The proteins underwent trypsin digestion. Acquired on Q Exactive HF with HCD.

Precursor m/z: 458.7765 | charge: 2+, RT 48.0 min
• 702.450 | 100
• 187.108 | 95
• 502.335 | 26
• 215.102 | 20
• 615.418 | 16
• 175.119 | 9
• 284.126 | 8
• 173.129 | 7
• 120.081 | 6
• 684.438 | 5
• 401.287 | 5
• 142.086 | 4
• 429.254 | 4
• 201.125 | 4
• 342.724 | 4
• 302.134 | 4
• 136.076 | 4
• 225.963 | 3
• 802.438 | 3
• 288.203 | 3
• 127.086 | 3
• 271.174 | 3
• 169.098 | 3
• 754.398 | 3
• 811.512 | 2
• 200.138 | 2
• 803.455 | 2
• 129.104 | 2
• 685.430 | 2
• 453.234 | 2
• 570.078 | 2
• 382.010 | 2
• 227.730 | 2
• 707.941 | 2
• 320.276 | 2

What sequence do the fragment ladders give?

Since the precursor at m/z 458.7765 has charge 2+, its neutral mass is 915.538 Da.

y series, read from the C-terminus, beginning at water plus a proton (19.018):
y1 175.119: +156.101 = R
y2 288.203: +113.084 = L/I
y3 401.287: +113.084 = L/I
y4 502.335: +101.048 = T
y5 615.418: +113.083 = L/I
y6 702.450: +87.032 = S
MH+ - last y ion: 214.10 = tentatively D + V, order unknown

b ions in order from the N-terminus, measured from a proton (1.007):
b2 215.102: +214.095 = tentatively D + V, order unknown
b3 302.134: +87.032 = S

That gives <gap 214.095>SLTLLR; these steps do not settle the rest. L is written for L/I.

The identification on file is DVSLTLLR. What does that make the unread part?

214.095: DV, 214.095 by calculation
Total: 915.539 Da calculated, 915.538 Da from the precursor.

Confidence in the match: 99%
Interpreted peaks: 702.45 y(6) | 187.11 a(2) | 502.34 y(4) | 215.10 b(2) | 615.42 y(5) | 175.12 y(1) | 284.13 b(3)-18 | 173.13 int SL-28 | 684.44 y(6)-18 | 401.29 y(3) | 201.13 int SL | 342.72 y(6)-18^2 | 302.13 b(3) | 288.20 y(2) | 271.17 y(2)-17 | 685.43 y(6)-17